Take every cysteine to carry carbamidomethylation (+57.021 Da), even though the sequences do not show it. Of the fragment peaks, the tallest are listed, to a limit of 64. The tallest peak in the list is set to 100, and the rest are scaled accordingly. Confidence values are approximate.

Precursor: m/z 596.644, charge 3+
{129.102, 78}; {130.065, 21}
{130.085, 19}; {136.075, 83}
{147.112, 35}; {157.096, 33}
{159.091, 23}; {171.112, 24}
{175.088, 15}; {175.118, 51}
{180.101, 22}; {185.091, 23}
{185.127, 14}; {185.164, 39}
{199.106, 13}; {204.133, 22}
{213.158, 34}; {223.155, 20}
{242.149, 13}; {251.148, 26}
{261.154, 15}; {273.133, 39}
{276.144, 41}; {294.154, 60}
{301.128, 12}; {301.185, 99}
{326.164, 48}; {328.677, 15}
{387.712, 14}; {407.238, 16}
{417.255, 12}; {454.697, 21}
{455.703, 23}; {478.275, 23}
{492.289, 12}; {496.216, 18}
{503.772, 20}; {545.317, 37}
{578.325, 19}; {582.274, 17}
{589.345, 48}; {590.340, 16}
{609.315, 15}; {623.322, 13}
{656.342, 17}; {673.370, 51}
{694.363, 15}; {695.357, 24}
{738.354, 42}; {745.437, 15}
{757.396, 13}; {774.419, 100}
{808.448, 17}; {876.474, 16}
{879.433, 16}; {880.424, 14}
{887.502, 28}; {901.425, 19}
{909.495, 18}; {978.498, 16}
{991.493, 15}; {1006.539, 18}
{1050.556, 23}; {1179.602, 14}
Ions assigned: y1+ = 175.118, y3+ = 417.255, y4+ = 545.317, y5+ = 673.370, y6+ = 774.419, y6++ = 387.712, y7+ = 887.502, y8+ = 1050.556, y9+ = 1179.602, b2+ = 157.096, b3+ = 294.154, b4+ = 407.238, b5+ = 478.275, b6+ = 609.315, b7+ = 738.354, b8+ = 901.425, y5-NH3+ = 656.342, y5-NH3++ = 328.677, y6-NH3+ = 757.396, b3-H2O+ = 276.144, a2+ = 129.102, internal LA = 185.127, internal HL-CO = 223.155, internal HL = 251.148, immonium Y = 136.075
What it could be:
* GVHLAMEYLTQQNKR (confidence 99%)
Elemental formula: C77H126N24O23S
Bond coverage: 12 of 14
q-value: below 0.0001
Residues the ladder does not order: G1-V2, N13-K14

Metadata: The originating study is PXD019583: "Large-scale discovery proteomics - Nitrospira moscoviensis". The sample was prepared from Nitrospira moscoviensis. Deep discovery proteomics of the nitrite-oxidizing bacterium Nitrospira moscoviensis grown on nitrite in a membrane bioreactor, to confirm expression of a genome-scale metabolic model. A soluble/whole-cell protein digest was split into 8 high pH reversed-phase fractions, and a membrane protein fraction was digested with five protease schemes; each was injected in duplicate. Experimental condition: run type: fraction series; strain: M-1; genome: NZ_CP011801.1; material: cells; medium: NOB mineral salts medium with nitrite; setting: membrane bioreactor, steady state; extract: soluble protein fraction, high pH reversed-phase fractionated; fraction: high pH fraction 6. Proteins were proteolysed with trypsin. Acquired on Q Exactive.